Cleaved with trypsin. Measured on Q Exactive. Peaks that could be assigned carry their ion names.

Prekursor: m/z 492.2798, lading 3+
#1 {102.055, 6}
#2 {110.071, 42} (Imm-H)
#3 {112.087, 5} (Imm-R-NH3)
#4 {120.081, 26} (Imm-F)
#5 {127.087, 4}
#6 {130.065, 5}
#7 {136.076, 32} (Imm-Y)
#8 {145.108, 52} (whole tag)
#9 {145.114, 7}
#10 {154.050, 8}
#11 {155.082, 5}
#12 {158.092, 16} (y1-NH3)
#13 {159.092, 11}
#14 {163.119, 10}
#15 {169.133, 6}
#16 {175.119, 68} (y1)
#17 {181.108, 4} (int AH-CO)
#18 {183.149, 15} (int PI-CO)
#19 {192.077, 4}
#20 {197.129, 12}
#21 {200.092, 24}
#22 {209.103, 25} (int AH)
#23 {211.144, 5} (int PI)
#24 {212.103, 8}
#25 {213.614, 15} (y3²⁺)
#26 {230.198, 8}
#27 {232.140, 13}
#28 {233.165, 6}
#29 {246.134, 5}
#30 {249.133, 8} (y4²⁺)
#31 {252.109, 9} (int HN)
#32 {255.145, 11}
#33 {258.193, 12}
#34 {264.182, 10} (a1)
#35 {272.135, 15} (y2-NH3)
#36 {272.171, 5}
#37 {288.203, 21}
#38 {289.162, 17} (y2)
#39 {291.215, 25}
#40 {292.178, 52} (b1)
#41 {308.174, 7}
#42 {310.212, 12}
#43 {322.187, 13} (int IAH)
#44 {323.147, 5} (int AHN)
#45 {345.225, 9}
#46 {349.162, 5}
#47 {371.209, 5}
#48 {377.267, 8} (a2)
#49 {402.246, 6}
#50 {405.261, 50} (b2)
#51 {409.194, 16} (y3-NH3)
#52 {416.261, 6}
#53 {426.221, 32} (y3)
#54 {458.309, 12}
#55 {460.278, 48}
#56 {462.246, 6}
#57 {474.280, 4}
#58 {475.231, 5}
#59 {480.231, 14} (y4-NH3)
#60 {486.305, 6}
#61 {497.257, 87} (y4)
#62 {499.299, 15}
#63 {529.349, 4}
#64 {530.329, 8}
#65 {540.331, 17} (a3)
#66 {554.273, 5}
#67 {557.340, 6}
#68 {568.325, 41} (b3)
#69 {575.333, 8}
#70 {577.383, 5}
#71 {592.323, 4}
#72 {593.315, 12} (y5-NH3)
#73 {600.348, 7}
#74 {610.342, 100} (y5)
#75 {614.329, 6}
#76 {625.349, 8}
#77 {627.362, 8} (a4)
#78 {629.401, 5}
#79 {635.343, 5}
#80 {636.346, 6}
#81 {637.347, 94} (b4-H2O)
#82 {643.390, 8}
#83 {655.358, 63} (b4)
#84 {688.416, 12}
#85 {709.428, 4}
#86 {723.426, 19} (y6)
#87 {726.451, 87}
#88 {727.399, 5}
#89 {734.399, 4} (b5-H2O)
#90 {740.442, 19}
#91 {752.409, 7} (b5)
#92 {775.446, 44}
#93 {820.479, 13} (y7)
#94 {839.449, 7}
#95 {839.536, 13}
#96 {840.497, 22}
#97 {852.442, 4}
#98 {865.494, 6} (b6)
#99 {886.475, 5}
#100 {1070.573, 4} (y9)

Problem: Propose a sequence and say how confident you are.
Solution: [+144.1021]-FIYSPIIAHNR
Chance of being right: 99%